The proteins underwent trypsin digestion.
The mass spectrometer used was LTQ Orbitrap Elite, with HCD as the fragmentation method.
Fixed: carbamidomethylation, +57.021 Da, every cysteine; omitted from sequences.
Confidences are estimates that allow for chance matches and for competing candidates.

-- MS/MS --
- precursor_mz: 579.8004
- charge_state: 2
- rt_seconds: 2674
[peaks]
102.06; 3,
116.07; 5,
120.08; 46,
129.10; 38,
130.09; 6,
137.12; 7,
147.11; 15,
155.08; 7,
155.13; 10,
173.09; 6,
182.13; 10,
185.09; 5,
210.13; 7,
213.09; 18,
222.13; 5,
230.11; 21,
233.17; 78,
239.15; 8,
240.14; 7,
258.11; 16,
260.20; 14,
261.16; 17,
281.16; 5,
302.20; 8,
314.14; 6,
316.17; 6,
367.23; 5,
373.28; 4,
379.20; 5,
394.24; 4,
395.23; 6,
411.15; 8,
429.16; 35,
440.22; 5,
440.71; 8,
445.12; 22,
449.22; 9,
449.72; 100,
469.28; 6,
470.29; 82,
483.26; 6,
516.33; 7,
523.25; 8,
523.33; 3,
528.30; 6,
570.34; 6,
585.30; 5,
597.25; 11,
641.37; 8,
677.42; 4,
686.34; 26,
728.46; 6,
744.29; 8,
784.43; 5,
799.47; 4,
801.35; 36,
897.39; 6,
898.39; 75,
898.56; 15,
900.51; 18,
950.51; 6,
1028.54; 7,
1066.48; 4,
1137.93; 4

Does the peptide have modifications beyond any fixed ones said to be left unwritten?
Yes. What should be reported: a heavy SILAC label on K10.

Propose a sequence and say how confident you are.
LFPDTDPAFK(+8), near certain, 99%

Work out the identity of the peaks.
449.72 y8^2+
470.29 y4
233.17 a2
120.08 F immonium
429.16 PDTD internal
213.09 PD internal
261.16 b2
597.25 PDTDPA internal
155.13 y1
440.71 y8-H2O^2+
302.20 y2
523.25 y9^2+
137.12 y1-H2O
316.17 PAF internal
314.14 PDT internal
185.09 PD-CO internal
585.30 y5

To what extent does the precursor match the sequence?
The calculated value is m/z 579.7997, and the resulting error is +1.2 ppm.

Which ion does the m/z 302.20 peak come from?
The peak at m/z 302.20 belongs to y2, i.e. the last 2 residues (FK), charge 1+.